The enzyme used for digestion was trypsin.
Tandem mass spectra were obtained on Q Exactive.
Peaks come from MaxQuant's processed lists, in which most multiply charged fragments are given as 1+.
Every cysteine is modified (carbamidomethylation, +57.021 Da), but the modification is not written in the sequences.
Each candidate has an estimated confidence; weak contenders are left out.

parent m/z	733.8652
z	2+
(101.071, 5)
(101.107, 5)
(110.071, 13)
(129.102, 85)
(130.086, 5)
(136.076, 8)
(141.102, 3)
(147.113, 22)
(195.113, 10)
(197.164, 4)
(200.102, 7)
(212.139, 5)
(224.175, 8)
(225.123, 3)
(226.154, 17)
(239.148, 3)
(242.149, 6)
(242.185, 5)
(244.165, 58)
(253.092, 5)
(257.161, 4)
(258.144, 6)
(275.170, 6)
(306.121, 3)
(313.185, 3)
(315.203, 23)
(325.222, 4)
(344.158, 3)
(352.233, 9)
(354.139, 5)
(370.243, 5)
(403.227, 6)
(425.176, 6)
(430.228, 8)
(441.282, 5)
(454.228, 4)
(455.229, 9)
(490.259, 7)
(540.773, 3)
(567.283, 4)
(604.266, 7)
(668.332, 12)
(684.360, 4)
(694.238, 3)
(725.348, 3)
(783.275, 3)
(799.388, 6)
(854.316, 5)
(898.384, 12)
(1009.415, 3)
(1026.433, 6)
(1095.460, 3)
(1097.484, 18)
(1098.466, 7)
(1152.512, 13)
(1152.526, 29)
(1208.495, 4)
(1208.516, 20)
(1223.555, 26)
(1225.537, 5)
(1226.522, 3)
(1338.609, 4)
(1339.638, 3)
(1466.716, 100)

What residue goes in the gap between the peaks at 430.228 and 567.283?
Difference 137.055, in line with histidine (H) (residue mass 137.059).

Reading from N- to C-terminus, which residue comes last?
K, lysine.

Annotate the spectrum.
prec (1466.716), y1-H2O (129.102), y2 (244.165), b10 (1152.526), b11 (1223.555), y3 (315.203), y1 (147.113), y11-NH3 (1208.516), y10 (1097.484), y2-H2O (226.154), imm. H (110.071), y8 (898.384), y6 (668.332), b3-H2O (352.233), b2-H2O (224.175), y4 (430.228), y11-H2O^2 (604.266), internal-QA (200.102), b7 (799.388), internal-LQ (242.149), y9 (1026.433), internal-THDA (425.176), a1 (101.107), y1-NH3 (130.086), b4 (441.282), b2 (242.185), imm. Q (101.071), b3 (370.243), internal-HD (253.092), internal-DTH (354.139), y11 (1225.537), b6 (684.360), y12 (1338.609), y5 (567.283), y9-NH3 (1009.415), prec-NH3^2 (725.348), internal-LQA (313.185)

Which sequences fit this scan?
KLQAQDDTHDAPK (near certain, 99%)

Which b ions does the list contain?
b2, b3, b4, b6, b7, b10 and b11.

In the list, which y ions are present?
y1, y2, y3, y4, y5, y6, y8, y9, y10, y11 and y12.